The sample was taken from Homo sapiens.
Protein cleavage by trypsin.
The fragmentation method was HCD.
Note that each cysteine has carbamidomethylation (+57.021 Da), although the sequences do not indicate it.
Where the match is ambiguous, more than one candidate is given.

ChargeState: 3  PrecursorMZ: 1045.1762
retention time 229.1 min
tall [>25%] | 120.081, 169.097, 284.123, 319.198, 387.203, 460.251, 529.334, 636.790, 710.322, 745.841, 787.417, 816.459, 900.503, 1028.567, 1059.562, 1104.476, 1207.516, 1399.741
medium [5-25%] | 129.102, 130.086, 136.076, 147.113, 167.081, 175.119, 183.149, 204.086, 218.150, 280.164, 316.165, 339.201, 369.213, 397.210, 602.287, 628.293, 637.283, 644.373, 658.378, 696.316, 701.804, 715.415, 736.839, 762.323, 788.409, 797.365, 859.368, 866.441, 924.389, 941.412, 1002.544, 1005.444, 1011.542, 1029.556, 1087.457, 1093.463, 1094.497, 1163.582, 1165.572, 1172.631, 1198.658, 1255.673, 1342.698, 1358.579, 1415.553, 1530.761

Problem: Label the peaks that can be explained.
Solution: 147.113 [y1], 218.150 [y2], 319.198 [y3], 529.334 [y5], 658.378 [y6], 787.417 [y7], 900.503 [y8], 1028.567 [y9], 1198.658 [y11], 1255.673 [y12], 1399.741 [y14], 941.412 [b8], 1104.476 [b9], 636.790 [b11^2], 710.322 [b12^2], 745.841 [b13^2], 129.102 [y1-H2O], 130.086 [y1-NH3], 1011.542 [y9-NH3], 924.389 [b8-NH3], 1087.457 [b9-NH3], 701.804 [b12-NH3^2], 736.839 [b13-H2O^2], 169.097 [internal-PA], 316.165 [internal-PAF], 387.203 [internal-PAFA], 120.081 [F immonium], 136.076 [Y immonium]

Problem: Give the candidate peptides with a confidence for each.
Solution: {"QVDCSHTLYPAFALMGSGGIQLEEPITAK": "high, 90%"}